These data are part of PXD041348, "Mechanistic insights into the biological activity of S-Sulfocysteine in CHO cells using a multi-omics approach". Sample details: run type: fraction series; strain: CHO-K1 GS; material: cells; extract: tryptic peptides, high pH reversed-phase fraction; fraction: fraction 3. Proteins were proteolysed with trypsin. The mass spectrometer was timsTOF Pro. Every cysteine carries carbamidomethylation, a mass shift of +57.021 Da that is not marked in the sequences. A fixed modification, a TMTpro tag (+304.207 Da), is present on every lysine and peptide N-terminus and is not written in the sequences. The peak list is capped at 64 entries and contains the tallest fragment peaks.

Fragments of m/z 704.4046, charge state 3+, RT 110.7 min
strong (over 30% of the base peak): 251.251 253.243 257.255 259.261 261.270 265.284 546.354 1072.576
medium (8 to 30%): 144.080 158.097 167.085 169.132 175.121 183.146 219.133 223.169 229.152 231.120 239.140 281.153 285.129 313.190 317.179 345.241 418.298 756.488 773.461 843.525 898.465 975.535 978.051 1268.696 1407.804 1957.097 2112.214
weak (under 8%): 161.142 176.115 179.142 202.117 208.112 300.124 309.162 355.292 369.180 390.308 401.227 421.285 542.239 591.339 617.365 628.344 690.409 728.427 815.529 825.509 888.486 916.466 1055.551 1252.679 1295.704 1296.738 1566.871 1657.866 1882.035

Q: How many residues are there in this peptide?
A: 16 amino acid residues.

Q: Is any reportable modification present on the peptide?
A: No reportable modification.

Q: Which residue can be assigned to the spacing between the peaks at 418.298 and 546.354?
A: Gap 128.056: glutamine (Q), residue mass 128.059.

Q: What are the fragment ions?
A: {"175.121": "y1+ +R", "773.461": "y6+", "888.486": "y7+ +D", "975.535": "y8+ +S", "1072.576": "y9+ +P", "1268.696": "y11+ +PV", "418.298": "b1+ +L", "546.354": "b2+ +Q", "756.488": "b4+ +PL", "843.525": "b5+ +S", "401.227": "y3-NH3+", "1055.551": "y9-NH3+", "825.509": "b5-H2O+", "390.308": "a1+", "815.529": "a5+"}

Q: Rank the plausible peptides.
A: LQPLSPVPSDIEISRR (99%)

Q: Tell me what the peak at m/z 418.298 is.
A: The m/z 418.298 peak is b1+, meaning the first residue (L), charge 1+.

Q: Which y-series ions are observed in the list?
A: y1, y6, y7, y8, y9 and y11.

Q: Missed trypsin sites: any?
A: Yes, 1; the enzyme did not cut after R15.